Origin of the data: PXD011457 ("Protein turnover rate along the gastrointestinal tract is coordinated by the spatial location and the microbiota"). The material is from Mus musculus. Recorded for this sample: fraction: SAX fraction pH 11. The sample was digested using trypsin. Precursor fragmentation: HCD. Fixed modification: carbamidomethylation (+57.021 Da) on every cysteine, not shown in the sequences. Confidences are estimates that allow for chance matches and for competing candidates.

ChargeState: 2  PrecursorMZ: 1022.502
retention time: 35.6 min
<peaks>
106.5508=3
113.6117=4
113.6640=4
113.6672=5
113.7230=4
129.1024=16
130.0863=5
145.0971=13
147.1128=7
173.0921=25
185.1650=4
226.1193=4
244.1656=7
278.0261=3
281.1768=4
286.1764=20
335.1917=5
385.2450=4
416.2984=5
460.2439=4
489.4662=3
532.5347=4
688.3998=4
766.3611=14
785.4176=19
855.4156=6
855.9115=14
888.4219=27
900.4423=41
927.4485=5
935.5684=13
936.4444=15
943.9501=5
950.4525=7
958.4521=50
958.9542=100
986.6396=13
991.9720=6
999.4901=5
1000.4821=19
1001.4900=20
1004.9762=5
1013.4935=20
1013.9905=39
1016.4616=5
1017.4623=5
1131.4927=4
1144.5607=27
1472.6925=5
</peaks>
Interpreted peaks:
  900.4423 b8
  1013.9905 prec-NH3^2
  1144.5607 y11
  173.0921 b2
  1013.4935 prec-H2O^2
  286.1764 b3
  785.4176 b7
  129.1024 y1-H2O
  145.0971 a2
  147.1128 y1
  855.4156 b16^2
  927.4485 y17-H2O^2
  335.1917 y3
  130.0863 y1-NH3
  385.2450 b4
Best candidate: TALVERDDFSSGTSSRSTK, probable
PTMs: none; Formula: C83H138N26O34; Theoretical neutral mass: 2042.9869 Da; Bond coverage: 7 of 18; Protein's organism: Mus musculus; Residues the ladder does not order: T1-A2, E5-D7, F9-R16, S17-T18